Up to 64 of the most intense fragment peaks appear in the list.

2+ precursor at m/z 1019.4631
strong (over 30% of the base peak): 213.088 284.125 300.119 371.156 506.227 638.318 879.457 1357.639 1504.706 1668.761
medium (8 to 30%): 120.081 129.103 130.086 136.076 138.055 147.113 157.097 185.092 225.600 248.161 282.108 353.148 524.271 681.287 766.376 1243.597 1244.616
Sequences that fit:
* SPDAYFNSNYLQNFETK, probability 99%
PTMs: none; Precursor error: +0.0 ppm; Share of listed intensity explained: 84%; From protein: Cellulose synthase (UDP-forming) (A0A3Q7HWX2); Taxon: Solanum lycopersicum; Precursor neutral mass: 2036.912 Da; Order not shown by the fragments: S1-P2, S8-Y10, F14-E15
Peak assignments: 120.08 -> immonium F, 129.10 -> y1-H2O, 130.09 -> y1-NH3, 136.08 -> immonium Y, 147.11 -> y1, 157.10 -> a2, 185.09 -> b2, 213.09 -> int. PD, 248.16 -> y2, 282.11 -> b3-H2O, 284.13 -> int. PDA, 300.12 -> b3, 353.15 -> b4-H2O, 371.16 -> b4, 524.27 -> y4, 638.32 -> y5, 681.29 -> b6, 766.38 -> y6, 879.46 -> y7, 1243.60 -> y10, 1357.64 -> y11, 1504.71 -> y12

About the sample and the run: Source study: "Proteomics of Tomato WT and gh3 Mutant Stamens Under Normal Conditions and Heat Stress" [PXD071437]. Sample: Solanum lycopersicum. Sample conditions: strain: Micro-Tom; material: stamens from 10 mm floral buds. Protein digestion was performed with trypsin. Source instrument: Q Exactive.